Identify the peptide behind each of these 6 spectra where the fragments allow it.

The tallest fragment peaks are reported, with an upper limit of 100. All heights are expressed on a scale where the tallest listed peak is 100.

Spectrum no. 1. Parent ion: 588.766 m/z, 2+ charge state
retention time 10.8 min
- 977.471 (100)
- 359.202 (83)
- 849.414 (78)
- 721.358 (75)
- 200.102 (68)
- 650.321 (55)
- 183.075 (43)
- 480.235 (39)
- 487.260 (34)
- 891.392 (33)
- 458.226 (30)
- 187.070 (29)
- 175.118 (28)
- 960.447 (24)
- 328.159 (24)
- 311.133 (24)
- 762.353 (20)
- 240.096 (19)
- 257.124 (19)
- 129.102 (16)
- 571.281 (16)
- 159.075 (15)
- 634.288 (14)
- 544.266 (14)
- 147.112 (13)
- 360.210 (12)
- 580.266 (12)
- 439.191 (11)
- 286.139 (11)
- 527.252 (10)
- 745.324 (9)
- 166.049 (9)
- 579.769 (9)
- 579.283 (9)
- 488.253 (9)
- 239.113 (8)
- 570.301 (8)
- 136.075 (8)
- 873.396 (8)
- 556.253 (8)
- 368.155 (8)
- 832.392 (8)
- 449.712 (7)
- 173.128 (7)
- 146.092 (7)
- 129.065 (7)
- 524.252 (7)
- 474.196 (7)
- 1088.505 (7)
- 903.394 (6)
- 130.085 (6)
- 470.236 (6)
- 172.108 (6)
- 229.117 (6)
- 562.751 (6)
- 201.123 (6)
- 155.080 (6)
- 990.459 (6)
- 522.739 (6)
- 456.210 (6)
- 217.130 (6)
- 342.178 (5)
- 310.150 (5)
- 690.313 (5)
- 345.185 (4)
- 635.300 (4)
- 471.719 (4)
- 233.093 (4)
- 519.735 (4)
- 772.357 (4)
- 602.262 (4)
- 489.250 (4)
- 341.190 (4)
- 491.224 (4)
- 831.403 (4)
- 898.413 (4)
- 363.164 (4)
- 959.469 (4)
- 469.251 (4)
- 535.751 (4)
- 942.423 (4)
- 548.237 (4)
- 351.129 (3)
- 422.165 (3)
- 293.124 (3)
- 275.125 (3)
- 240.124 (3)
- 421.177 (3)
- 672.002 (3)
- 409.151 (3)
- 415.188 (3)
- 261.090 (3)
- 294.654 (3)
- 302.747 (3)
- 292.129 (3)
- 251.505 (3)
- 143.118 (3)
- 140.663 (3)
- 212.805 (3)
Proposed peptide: DAVEQC[Carbamidomethyl]NNVK (0.55)
Interpreted peaks:
147.11: y1+
634.29: y5+
762.35: y6+
891.39: y7+
990.46: y8+
187.07: b2+
286.14: b3+
415.19: b4+
129.10: y1-H2O+
130.09: y1-NH3+
745.32: y6-NH3+
873.40: y7-H2O+
522.74: y9-NH3++
159.08: a2+
579.77: prec-H2O++
580.27: prec-H2O++ isotope

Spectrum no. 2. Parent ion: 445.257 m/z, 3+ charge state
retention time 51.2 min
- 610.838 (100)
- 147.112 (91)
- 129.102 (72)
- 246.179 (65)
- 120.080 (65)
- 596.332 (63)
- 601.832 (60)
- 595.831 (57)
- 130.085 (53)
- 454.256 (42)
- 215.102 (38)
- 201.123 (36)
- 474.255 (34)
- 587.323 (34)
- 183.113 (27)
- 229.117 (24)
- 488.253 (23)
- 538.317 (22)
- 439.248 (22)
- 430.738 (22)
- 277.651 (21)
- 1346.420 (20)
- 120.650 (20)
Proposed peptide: unassigned

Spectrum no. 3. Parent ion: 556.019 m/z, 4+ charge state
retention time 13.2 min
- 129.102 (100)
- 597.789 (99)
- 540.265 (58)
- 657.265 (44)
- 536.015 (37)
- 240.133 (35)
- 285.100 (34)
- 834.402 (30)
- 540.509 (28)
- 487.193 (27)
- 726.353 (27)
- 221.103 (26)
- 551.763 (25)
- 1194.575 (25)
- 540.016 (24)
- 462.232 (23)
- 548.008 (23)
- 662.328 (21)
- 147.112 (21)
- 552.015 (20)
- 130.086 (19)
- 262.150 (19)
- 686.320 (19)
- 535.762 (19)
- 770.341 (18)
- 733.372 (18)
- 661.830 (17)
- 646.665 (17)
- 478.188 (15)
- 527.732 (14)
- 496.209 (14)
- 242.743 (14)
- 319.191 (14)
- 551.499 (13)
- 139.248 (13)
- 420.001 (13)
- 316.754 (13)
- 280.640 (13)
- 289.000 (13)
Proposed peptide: M[Oxidation]HTEAAIEKPTYNRDETAK (0.90)
Chemical formula: C93H149N27O34S
Cleavages seen: 6 of 18
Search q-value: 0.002
Species: Caenorhabditis elegans
Order taken from the database: M1-H2, T3-A6, P10-A18
Interpreted peaks:
147.11: y1+
1194.58: y10+
597.79: y10++
661.83: y11++
726.35: y12++
285.10: b2+
657.27: b6+
770.34: b7+
129.10: y1-H2O+
130.09: y1-NH3+
540.27: y9-H2O++
221.10: b2-CH4SO+
686.32: b12-NH3++
540.02: prec-CH4SO++++
551.76: prec-NH3++++
552.02: prec-NH3++++ isotope
662.33: y11++ isotope

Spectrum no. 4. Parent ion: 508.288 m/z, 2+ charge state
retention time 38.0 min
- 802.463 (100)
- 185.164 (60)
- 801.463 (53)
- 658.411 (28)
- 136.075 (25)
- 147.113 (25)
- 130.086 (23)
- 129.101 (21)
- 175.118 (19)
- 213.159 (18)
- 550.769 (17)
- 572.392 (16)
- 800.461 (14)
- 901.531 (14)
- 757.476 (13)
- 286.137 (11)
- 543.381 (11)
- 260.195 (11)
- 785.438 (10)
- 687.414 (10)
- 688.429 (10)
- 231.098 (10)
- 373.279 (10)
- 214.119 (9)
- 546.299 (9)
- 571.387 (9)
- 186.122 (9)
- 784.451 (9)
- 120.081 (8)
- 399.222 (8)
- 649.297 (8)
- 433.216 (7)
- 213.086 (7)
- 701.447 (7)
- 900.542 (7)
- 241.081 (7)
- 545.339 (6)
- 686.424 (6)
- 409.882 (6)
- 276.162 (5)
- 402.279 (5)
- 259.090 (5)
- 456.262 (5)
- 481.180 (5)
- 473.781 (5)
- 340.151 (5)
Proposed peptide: EEVDGILLK (0.95)
Chemical formula: C45H78N10O16
Cleavages seen: 6 of 8
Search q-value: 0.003
Species: Caenorhabditis elegans
Order taken from the database: G5-I6
Interpreted peaks:
147.11: y1+
260.20: y2+
373.28: y3+
543.38: y5+
658.41: y6+
757.48: y7+
259.09: b2+
129.10: y1-H2O+
130.09: y1-NH3+
241.08: b2-H2O+
340.15: b3-H2O+
231.10: a2+
286.14: int. DGI
399.22: int. DGIL

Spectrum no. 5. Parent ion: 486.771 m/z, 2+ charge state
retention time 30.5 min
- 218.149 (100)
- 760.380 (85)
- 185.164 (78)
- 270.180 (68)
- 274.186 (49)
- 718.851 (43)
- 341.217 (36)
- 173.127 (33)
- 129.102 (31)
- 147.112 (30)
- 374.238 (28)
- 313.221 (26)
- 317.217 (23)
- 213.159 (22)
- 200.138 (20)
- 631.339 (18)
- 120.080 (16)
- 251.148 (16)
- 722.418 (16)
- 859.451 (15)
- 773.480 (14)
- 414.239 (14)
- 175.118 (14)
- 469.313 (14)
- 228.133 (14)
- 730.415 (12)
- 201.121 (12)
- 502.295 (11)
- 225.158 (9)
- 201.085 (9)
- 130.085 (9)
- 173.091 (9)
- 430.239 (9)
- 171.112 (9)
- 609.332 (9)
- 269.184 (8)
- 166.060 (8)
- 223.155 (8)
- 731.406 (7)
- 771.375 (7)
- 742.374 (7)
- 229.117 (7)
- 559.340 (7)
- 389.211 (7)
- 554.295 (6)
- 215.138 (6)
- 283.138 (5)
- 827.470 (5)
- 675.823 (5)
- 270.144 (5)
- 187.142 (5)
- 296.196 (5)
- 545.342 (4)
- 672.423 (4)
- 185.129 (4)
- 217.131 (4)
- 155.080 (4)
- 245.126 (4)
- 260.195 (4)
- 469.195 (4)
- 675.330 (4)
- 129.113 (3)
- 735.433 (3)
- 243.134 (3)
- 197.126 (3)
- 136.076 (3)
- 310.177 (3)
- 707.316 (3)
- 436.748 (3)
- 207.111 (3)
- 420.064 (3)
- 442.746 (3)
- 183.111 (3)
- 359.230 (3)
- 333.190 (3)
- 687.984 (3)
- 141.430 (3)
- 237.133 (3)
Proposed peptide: LVEELDVR (0.99)
Chemical formula: C42H73N11O15
Cleavages seen: 7 of 7
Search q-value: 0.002
Species: Caenorhabditis elegans
Order taken from the database: none
Interpreted peaks:
175.12: y1+
274.19: y2+
389.21: y3+
502.30: y4+
631.34: y5+
760.38: y6+
859.45: y7+
213.16: b2+
742.37: y6-H2O+
185.16: a2+
129.11: immonium R

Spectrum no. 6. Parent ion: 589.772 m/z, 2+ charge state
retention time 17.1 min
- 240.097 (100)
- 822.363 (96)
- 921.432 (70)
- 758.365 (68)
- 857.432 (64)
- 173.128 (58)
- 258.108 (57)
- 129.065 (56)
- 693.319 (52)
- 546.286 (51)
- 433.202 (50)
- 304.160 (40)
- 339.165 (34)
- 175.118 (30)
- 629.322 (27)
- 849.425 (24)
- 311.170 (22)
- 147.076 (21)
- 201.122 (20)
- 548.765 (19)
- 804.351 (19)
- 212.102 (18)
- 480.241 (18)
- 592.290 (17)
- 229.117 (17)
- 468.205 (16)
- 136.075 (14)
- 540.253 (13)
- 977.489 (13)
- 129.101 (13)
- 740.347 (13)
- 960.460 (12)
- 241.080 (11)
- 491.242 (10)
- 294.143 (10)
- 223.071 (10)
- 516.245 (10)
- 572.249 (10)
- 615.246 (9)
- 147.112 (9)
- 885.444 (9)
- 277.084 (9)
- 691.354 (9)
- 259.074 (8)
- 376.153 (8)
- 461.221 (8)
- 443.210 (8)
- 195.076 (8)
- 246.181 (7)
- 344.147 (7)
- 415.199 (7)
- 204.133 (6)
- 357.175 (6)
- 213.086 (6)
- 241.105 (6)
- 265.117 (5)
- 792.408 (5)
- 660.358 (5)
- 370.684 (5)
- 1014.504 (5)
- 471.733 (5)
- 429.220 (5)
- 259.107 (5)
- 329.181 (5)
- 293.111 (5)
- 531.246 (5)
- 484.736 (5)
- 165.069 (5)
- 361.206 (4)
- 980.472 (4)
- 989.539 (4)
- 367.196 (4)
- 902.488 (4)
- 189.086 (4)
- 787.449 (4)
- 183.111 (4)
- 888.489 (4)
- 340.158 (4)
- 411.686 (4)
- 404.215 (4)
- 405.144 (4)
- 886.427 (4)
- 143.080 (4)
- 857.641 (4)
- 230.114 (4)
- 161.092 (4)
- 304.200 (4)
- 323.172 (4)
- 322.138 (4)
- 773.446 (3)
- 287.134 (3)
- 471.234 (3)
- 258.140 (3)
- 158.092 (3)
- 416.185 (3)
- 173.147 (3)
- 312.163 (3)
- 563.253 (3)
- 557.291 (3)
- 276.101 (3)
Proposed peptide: not identified

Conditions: The sample is from Caenorhabditis elegans. Embryo extracts incubated with GFP-Trap beads, washed, boiled in SDS buffer, SDS-PAGE and in-gel digestion; nanoLC (C18, 73-min gradient) on Orbitrap Exploris 480 with FAIMS Pro (CV -45/-65), DDA, label-free quantification. The sample: material: embryos; treatment: heat stress (26 °C); extract: GFP-Trap immunoprecipitation. Proteins were subjected to digestion with trypsin. Measured on Orbitrap Exploris 480 (HCD).